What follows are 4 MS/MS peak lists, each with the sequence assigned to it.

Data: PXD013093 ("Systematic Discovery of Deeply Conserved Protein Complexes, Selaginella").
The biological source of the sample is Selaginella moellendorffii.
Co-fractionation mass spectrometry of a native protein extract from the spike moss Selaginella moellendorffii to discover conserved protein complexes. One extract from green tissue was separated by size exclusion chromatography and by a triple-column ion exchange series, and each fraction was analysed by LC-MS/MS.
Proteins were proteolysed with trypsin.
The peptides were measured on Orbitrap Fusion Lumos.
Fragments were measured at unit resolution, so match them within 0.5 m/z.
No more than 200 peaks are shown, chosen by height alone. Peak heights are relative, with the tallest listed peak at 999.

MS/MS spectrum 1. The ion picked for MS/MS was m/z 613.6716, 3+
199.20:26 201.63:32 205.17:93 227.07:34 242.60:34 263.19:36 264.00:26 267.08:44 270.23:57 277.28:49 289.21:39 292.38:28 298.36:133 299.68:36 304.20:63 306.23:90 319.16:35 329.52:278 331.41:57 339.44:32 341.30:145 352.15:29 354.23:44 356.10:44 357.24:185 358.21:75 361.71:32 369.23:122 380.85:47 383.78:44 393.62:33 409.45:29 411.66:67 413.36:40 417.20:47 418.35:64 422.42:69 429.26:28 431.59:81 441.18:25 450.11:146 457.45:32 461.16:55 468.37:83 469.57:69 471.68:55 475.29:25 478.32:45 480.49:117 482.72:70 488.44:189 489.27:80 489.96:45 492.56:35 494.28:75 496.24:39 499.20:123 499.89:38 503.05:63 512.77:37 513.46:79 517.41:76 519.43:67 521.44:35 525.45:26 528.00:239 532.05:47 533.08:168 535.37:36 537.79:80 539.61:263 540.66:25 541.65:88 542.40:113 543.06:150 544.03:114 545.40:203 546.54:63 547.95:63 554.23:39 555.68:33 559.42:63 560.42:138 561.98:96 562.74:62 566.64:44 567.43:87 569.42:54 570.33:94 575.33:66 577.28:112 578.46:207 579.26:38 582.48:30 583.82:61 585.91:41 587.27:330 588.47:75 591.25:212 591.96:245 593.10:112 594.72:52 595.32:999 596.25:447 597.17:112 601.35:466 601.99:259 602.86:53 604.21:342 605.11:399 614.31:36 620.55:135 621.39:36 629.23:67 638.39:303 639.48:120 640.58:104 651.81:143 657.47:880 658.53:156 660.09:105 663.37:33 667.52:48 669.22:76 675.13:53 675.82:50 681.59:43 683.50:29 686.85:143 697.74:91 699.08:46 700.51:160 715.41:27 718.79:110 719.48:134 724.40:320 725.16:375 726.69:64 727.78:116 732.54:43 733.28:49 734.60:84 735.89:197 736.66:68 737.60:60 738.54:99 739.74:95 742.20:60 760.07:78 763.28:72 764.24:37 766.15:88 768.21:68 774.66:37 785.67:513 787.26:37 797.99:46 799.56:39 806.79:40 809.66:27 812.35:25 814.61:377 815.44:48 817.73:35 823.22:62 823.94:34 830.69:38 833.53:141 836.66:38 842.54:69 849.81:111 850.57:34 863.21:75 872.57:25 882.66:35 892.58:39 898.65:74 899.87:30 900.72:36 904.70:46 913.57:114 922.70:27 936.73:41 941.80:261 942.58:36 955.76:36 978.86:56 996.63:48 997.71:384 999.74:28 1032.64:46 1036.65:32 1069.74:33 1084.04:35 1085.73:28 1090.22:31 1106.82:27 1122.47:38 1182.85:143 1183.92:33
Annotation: 657.47: y7 | 601.35: y12++ | 997.71: y10 | 638.39: b7 | 329.52: y7++ | 941.80: b10 | 591.96: b12++ | 528.00: y11++ or b11++ | 658.53: y7 13C | 450.11: y9++ | 686.85: y14++ | 1182.85: b12 | 560.42: y6 | 620.55: b7-H2O | 369.23: b4 | 639.48: b7 13C | 542.40: y6-H2O | 468.37: b5 | 898.65: y9 | 842.54: b9 | 270.23: b3 | 621.39: b7-H2O 13C | 1183.92: b12 13C | 525.45: b6
Rank 1: GPDVVGLFGVLQPLADGGK, probability 0.90

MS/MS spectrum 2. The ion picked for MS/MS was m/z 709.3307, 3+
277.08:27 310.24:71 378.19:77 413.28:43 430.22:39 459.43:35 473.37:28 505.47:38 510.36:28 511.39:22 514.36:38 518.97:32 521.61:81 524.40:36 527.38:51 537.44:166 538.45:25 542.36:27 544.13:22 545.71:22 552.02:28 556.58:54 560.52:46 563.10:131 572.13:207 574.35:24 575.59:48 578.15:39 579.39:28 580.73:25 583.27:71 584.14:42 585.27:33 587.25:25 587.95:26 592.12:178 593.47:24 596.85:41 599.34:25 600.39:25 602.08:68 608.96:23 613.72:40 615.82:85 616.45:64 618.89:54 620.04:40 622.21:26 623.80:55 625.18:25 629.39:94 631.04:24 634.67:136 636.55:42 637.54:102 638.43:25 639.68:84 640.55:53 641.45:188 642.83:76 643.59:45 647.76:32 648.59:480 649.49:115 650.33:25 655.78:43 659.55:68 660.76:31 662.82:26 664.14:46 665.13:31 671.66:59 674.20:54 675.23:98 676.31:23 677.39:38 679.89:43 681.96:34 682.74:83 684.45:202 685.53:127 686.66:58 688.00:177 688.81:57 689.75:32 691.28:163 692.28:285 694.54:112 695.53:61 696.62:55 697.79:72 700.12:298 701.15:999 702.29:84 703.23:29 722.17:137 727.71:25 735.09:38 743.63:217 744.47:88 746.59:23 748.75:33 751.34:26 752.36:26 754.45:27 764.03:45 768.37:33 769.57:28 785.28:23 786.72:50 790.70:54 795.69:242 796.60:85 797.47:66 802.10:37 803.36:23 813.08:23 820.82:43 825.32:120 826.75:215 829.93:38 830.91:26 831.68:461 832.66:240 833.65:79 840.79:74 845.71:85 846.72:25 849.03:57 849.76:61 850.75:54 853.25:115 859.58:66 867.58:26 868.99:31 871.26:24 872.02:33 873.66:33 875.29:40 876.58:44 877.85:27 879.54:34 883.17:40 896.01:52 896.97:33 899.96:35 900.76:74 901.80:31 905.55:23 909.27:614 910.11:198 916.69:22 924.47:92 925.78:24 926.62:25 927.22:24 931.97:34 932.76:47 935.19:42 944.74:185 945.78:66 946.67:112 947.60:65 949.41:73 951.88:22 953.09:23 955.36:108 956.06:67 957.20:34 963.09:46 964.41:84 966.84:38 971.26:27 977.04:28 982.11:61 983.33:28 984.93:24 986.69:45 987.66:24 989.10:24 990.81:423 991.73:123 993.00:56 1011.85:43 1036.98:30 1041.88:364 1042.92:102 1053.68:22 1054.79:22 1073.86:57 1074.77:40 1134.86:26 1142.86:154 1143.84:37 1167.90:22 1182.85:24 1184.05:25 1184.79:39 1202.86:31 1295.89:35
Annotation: 909.27: b16++ | 648.59: b12++ | 831.68: y6 | 990.81: b17++ | 795.69: b14++ or b8 | 832.66: y6 13C | 743.63: y12++ | 684.45: y5 | 641.45: b6 | 944.74: y7 | 592.12: b11++ | 537.44: y4 | 722.17: b13++ | 924.47: b9 | 964.41: y16++ | 639.68: b12-H2O++ | 945.78: y7 13C | 538.45: y4 13C | 1053.68: b10
Rank 1: AKDDPNPGEEELFM[Oxidation]NIYK, probability 0.99

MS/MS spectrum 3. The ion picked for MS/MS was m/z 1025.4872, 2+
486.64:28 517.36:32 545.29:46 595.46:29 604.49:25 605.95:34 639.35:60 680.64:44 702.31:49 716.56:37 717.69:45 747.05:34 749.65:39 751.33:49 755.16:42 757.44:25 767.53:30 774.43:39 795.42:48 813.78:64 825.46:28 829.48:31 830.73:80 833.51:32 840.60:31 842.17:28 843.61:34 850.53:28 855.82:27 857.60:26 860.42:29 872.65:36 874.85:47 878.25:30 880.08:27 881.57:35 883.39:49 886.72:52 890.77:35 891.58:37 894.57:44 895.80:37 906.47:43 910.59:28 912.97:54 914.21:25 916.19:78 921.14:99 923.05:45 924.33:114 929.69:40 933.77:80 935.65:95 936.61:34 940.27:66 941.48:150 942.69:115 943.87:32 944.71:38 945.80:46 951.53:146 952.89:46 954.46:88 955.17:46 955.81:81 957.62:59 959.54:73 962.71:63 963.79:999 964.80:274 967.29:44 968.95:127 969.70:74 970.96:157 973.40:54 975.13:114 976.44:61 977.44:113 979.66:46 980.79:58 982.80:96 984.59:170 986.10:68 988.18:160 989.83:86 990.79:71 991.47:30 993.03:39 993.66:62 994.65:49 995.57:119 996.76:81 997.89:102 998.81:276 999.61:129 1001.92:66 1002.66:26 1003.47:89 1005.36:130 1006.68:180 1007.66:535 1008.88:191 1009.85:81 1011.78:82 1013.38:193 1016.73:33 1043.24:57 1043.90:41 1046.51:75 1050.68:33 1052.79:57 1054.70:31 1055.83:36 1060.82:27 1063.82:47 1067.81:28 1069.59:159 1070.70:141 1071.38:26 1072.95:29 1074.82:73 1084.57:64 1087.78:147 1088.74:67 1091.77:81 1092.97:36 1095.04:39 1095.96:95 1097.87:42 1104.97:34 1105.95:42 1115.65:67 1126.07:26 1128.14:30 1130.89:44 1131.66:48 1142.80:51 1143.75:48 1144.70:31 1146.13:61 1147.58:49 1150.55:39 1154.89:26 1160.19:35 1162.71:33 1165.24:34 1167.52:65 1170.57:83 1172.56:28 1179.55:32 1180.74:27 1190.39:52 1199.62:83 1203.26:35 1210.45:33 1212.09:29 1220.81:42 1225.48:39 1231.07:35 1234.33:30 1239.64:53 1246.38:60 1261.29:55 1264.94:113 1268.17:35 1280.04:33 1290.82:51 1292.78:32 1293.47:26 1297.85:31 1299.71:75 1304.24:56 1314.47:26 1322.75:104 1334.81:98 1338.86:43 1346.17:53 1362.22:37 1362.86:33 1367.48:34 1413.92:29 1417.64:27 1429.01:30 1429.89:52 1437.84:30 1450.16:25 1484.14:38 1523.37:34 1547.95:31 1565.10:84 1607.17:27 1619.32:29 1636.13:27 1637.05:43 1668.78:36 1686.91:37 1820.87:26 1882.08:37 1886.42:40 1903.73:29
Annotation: 963.79: y9 | 964.80: y9 13C | 941.48: b9-H2O | 968.95: y18++ | 1334.81: y12 | 1091.77: y10 | 933.77: y17++ | 959.54: b9 | 1167.52: b11-NH3 | 1092.97: y10 13C | 517.36: y5 | 604.49: y6
Rank 1: LATEADDNEQPDFSVATVK, probability 0.99

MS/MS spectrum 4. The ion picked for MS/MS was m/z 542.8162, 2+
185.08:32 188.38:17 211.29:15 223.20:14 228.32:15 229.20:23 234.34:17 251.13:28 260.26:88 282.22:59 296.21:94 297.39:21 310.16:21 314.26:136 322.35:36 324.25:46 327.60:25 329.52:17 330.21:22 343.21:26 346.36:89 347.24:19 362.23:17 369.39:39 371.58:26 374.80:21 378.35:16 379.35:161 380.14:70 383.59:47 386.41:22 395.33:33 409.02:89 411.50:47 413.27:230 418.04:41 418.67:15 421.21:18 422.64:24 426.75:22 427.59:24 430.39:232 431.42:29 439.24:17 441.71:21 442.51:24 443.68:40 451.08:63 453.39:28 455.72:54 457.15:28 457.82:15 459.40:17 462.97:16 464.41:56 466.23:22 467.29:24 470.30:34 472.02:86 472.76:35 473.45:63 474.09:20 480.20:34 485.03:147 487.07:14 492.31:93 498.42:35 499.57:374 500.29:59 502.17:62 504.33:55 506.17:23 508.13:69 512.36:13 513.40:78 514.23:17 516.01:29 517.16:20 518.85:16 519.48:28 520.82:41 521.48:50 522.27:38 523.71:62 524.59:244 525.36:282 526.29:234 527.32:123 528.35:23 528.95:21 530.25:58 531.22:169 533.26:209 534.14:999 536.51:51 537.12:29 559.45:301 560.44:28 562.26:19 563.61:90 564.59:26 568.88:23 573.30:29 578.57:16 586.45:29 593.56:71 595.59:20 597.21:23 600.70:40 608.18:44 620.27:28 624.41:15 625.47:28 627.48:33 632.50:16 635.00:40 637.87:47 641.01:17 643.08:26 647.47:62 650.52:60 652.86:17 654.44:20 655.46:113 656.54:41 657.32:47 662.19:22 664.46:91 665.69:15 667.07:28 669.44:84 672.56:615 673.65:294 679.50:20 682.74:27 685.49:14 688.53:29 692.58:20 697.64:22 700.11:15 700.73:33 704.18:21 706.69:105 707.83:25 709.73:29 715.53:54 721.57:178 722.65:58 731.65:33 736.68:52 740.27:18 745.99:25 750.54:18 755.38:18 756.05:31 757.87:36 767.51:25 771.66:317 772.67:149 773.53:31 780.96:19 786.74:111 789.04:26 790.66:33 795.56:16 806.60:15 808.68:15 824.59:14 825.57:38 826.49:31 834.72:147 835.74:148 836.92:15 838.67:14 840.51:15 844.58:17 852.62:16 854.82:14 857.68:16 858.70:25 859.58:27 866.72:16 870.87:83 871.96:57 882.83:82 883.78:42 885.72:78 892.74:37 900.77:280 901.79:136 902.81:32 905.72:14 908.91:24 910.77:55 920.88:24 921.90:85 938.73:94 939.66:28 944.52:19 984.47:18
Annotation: 534.14: parent-H2O++ | 672.56: y6 | 499.57: y9++ | 771.66: y7 | 559.45: y5 | 673.65: y6 13C | 900.77: y8 | 430.39: y4 | 413.27: b4 | 772.67: y7 13C | 314.26: b3 | 901.79: y8 13C | 655.46: b6 | 296.21: b3-H2O | 938.73: b9 | 260.26: y2 | 656.54: b6 13C | 825.57: b8 | 395.33: b4-H2O | 431.42: y4 13C | 560.44: y5 13C | 939.66: b9 13C
Rank 1: SPEVLEGLLK, probability 0.99